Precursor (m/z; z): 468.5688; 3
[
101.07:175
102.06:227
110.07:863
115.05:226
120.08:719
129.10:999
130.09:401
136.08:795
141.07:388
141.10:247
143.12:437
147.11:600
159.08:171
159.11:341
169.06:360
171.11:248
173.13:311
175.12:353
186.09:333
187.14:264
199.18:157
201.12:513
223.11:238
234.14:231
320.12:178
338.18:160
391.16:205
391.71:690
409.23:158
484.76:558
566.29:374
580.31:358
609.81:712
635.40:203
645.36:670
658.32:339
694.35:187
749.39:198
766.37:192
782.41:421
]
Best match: ANSYSVHGAALGEK
Probability correct: 0.90
Mods: none
Formula: C60H94N18O21
Intensity explained: 59%
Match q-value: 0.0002
Residues the ladder does not order: A1-N2, S5-V6, G8-E13
Annotated peaks: y1 at 147.11 | y7 at 645.36 | y8 at 782.41 | y8 2+ at 391.71 | y10 2+ at 484.76 | y11 2+ at 566.29 | y12 2+ at 609.81 | b2 at 186.09 | y1-H2O at 129.10 | y1-NH3 at 130.09 | y13-NH3 2+ at 658.32 | b2-NH3 at 169.06 | internal-LG-CO at 143.12 | internal-LG at 171.11 | imm(E) at 102.06 | imm(H) at 110.07 | imm(Y) at 136.08

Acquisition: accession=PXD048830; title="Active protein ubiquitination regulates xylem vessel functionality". Species: Arabidopsis thaliana. Sample conditions: material: seedling; treatment: dexamethasone (DEX); dose: 10 uM; time: 6 h; medium: Murashige and Skoog medium; extract: ubiquitin remnant (K-ε-GG) peptide immunoprecipitation. For digestion, trypsin was used. Run on Q Exactive Plus, fragmented with HCD.